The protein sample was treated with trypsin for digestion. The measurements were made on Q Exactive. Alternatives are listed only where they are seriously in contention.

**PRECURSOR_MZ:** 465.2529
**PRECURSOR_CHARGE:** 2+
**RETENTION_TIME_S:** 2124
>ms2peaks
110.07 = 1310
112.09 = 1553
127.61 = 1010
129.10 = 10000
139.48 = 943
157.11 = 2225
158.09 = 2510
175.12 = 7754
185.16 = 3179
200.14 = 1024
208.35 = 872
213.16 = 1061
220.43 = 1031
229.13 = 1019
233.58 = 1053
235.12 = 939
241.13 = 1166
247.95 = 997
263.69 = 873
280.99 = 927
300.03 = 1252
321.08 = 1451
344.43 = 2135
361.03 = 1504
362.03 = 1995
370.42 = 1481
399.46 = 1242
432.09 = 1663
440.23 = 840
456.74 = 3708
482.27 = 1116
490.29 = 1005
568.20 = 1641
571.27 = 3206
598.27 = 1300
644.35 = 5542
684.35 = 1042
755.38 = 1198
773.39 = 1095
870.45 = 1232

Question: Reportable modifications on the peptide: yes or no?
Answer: No reportable modification.

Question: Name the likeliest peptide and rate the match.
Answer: {"REPGMLAR": "confident, 99%"}

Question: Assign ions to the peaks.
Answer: R-NH3 immonium 112.09; y1-H2O+ 157.11; y1-NH3+ 158.09; y1+ 175.12; y2-NH3+ 229.13; b4+ 440.23; precursor-NH3++ 456.74; y4+ 490.29; b5+ 571.27; y6+ 644.35; b6+ 684.35; b7+ 755.38; y7+ 773.39

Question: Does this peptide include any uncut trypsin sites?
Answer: Total missed: 1 (after R1).

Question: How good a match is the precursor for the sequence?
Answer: Calc. m/z 465.2529, error 0.0 ppm.